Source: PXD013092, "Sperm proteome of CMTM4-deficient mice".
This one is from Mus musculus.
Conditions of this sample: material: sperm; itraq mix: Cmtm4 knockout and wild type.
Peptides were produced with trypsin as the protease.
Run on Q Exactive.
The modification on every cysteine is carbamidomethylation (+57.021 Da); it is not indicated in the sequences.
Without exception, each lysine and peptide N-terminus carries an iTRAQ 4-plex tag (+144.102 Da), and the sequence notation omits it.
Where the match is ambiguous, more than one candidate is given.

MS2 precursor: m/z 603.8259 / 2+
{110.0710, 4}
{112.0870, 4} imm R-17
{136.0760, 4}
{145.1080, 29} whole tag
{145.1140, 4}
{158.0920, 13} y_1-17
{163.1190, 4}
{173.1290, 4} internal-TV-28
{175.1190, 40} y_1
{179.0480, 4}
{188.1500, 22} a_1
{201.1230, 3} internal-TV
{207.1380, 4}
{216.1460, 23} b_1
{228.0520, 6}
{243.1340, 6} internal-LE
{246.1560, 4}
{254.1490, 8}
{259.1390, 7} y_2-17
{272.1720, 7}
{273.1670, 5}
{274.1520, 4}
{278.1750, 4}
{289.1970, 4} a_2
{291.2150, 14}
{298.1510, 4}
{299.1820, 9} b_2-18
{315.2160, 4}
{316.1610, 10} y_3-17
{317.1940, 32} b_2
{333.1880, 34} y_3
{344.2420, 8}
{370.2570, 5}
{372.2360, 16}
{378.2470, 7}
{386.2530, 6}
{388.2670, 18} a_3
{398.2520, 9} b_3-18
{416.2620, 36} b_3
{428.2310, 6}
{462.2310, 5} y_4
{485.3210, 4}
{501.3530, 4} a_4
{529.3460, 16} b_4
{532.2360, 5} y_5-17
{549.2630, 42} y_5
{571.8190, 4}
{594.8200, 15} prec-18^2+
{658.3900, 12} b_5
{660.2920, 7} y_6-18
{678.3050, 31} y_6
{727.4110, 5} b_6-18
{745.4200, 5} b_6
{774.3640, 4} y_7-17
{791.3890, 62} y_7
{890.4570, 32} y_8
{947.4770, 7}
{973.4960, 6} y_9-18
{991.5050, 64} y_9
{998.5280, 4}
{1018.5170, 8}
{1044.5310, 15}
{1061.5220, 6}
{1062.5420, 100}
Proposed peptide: ATVLESEGTR, near certain
Modified residues: only the fixed ones | Elemental formula: C47[13C]3H87N14[15N]O19 | Monoisotopic mass: 1205.6374 Da | Precursor mass error: -0.1 ppm | Explained intensity: 69% | Cleavages seen: 8 of 9 | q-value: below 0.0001 | Taxon: Mus musculus | Observed mass: 1205.637 Da | Residues whose order the peaks leave open: G8-T9